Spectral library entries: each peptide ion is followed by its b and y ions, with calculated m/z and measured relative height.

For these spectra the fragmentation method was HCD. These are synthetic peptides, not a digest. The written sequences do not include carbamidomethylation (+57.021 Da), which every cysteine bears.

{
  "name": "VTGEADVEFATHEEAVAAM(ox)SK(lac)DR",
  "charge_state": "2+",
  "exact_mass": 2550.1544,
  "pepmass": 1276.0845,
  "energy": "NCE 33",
  "peak_list": [[175.119,10000,"y1"],[201.123,2164,"b2"],[290.146,2156,"y2"],[387.187,3145,"b4"],[490.262,2825,"y3"],[573.251,8721,"b6"],[577.294,4612,"y4"],[672.320,1918,"b7"],[724.329,2076,"y5"],[795.367,4221,"y6"],[801.362,2668,"b8"],[866.404,7139,"y7"],[875.907,1946,"y15++"],[940.428,2505,"y16++"],[948.431,1504,"b9"],[965.472,3455,"y8"],[989.962,3110,"y17++"],[1036.509,4424,"y9"],[1165.552,3752,"y10"],[1257.575,2035,"b12"],[1294.594,6943,"y11"],[1386.617,3572,"b13"],[1431.653,3479,"y12"],[1515.660,3379,"b14"],[1532.701,4375,"y13"],[1586.697,3809,"b15"],[1603.738,2622,"y14"],[1685.765,2893,"b16"],[1879.849,1943,"y16"]]
}

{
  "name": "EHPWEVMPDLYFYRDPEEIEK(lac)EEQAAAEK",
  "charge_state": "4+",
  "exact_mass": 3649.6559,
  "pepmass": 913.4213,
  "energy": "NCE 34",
  "peak_list": [[147.113,3765,"y1"],[267.109,8418,"b2"],[276.155,3196,"y2"],[347.193,6138,"y3"],[364.162,1324,"b3"],[418.230,5264,"y4"],[489.267,5508,"y5"],[538.267,1604,"y9++"],[550.241,736,"b4"],[561.240,392,"b9++"],[602.788,300,"y10++"],[617.325,2861,"y6"],[617.782,293,"b10++"],[679.283,2969,"b5"],[746.368,7324,"y7"],[778.352,6396,"b6"],[875.411,10000,"y8"],[882.413,667,"y21+++"],[909.392,5571,"b7"],[914.764,931,"y22+++"],[972.463,479,"y16++"],[989.943,748,"b15++"],[991.467,391,"y24+++"],[1053.995,840,"y17++"],[1075.527,7715,"y9"],[1102.991,506,"b17++"],[1121.472,2771,"b9"],[1127.529,1484,"y18++"],[1167.512,2340,"b18++"],[1204.569,4197,"y10"],[1209.061,619,"y19++"],[1224.054,557,"b19++"],[1234.556,1644,"b10"],[1265.603,339,"y20++"],[1288.576,2114,"b20++"],[1317.653,956,"y11"],[1371.643,490,"y22++"],[1397.620,1379,"b11"],[1672.791,695,"y14"]]
}

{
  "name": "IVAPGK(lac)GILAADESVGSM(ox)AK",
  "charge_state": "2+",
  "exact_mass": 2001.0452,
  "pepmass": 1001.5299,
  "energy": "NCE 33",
  "peak_list": [[147.113,2646,"y1"],[213.160,8765,"b2"],[218.150,1681,"y2"],[284.197,1718,"b3"],[365.185,1718,"y3"],[452.217,1053,"y4"],[509.239,5088,"y5"],[608.307,1875,"y6"],[638.387,5190,"b6"],[695.339,2286,"y7"],[695.409,969,"b7"],[824.382,2905,"y8"],[859.935,6738,"y17++"],[895.454,2297,"y18++"],[939.409,3408,"y9"],[1010.446,4949,"y10"],[1081.483,9717,"y11"],[1194.567,10000,"y12"],[1364.673,4817,"y14"],[1718.863,1213,"y17"]]
}